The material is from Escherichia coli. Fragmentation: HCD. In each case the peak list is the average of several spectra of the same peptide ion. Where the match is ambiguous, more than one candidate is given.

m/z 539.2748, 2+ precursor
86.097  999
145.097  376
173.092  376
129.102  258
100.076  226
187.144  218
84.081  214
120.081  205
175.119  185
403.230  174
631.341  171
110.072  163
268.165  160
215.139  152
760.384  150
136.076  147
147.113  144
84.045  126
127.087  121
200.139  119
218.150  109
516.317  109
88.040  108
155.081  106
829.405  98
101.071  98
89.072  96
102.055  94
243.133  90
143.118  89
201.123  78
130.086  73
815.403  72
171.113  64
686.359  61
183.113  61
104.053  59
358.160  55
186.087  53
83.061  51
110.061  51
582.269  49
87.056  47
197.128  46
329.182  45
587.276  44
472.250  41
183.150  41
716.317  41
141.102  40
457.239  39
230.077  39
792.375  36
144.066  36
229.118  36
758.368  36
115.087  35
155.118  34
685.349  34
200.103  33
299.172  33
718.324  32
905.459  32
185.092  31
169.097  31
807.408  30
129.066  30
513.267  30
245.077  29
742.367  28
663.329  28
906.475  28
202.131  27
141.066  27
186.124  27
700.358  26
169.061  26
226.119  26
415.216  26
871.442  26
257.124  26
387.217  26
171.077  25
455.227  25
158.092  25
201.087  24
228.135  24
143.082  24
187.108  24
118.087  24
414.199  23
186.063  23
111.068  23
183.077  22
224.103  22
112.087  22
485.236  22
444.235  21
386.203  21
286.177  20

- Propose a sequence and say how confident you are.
  ATL(diox)EDLGQAK
Match probability: 99%

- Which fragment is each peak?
  86.10 [imm L/I], 145.10 [a2+], 173.09 [b2+], 129.10 [y1-H2O+], 84.08 [imm K-NH3], 403.23 [y4+], 631.34 [y6+], 760.38 [y7+], 147.11 [y1+], 84.05 [imm E-H2O], 200.14 [y2-H2O+], 218.15 [y2+], 516.32 [y5+], 88.04 [imm D], 155.08 [b2-H2O+], 101.07 [imm Q], 102.06 [imm E], 201.12 [y2-NH3+], 130.09 [y1-NH3+], 358.16 [int EDL], 329.18 [y3-NH3+], 299.17 [int LGQ], 905.46 [y8+], 742.37 [y7-H2O+], 906.48 [y8+ isotope], 257.12 [int GQA], 414.20 [int DLGQ], 386.20 [y4-NH3+]

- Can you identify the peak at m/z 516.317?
  What appears at m/z 516.317 is y5+, namely the last 5 residues (LGQAK), charge 1+.

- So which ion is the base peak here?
  The peak at m/z 86.097 comes from imm L/I, that is, the immonium ion of leucine or isoleucine.

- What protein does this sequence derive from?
  Chaperonin GroEL (groEL, P0A6F5), residues 312 to 321.